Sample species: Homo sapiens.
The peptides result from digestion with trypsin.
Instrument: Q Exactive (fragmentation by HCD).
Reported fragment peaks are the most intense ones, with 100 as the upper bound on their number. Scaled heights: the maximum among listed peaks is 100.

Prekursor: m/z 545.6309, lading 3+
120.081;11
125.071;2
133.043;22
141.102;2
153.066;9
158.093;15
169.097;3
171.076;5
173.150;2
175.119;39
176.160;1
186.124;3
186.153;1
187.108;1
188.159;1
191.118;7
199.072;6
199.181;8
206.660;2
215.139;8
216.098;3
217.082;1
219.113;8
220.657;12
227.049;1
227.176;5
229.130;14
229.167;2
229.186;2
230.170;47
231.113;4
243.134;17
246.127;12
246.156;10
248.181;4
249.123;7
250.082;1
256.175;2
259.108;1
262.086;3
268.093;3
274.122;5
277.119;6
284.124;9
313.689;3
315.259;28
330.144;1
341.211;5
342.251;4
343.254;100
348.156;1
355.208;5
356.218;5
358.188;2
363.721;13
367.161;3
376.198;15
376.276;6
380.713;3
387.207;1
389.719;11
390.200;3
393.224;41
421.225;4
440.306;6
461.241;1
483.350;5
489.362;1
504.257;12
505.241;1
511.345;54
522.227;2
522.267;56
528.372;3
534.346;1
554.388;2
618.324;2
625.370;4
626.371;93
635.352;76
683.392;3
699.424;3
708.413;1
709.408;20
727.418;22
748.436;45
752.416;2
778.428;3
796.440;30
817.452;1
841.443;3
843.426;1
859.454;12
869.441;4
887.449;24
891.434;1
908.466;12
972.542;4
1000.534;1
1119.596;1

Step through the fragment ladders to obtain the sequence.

Precursor m/z 545.6309 at 3+ works out to 1633.871 Da neutral mass.

y series, reading in from the C-terminus, initial value water plus a proton (19.018):
y1 175.119: +156.101 = R
y2 246.156: +71.037 = A
y3 393.224: +147.068 = F
y4 522.267: +129.043 = E
y5 635.352: +113.085 = L/I
y6 748.436: +113.084 = L/I
y7 908.466: +160.030 = C(+57.02)
Interval from the last y ion to the full peptide (MH+): 726.41 = an unassigned stretch

Start at 1.007 (a proton) and follow the b series from the N-terminus:
b1 343.254: +342.247 = L/I with the terminal +229.16
b2 440.306: +97.052 = P
b3 511.345: +71.039 = A
b4 626.371: +115.026 = D
b5 727.418: +101.047 = T
b6 887.449: +160.031 = C(+57.02)
b7 1000.534: +113.085 = L/I

(+229.16)-LPADTC(+57.02)LLEFAR matches; calculated mass 1633.870 Da. The steps do not tell L from I, so the letters chosen there are not shown by the ladders.

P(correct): 99%
Ion assignments: 120.081 = Imm-F, 133.043 = Imm-C(cam), 141.102 = int. PA-CO, 158.093 = y1-NH3+, 169.097 = int. PA, 175.119 = y1+, 191.118 = int. FA-CO, 199.072 = int. DT-H2O, 199.181 = int. LL-CO, 215.139 = int. LE-CO, 217.082 = int. DT, 219.113 = int. FA, 227.176 = int. LL, 229.130 = y2-NH3+, 230.170 = whole tag, 243.134 = int. LE, 246.127 = int. C(+57.02)L-CO, 246.156 = y2+, 249.123 = int. EF-CO, 259.108 = int. EF-H2O, 262.086 = int. TC(+57.02), 274.122 = int. C(+57.02)L, 277.119 = int. EF, 284.124 = int. PAD, 315.259 = a1+, 330.144 = int. EFA-H2O, 343.254 = b1+, 348.156 = int. EFA, 356.218 = int. LLE, 376.198 = y3-NH3+, 387.207 = int. C(+57.02)LL, 390.200 = int. LEF, 393.224 = y3+, 440.306 = b2+, 461.241 = int. LEFA, 483.350 = a3+, 504.257 = y4-H2O+, 505.241 = y4-NH3+, 511.345 = b3+, 522.267 = y4+, 618.324 = y5-NH3+, 626.371 = b4+, 635.352 = y5+, 699.424 = a5+, 709.408 = b5-H2O+, 727.418 = b5+, 748.436 = y6+, 859.454 = a6+, 869.441 = b6-H2O+, 887.449 = b6+, 891.434 = y7-NH3+, 908.466 = y7+, 972.542 = a7+, 1000.534 = b7+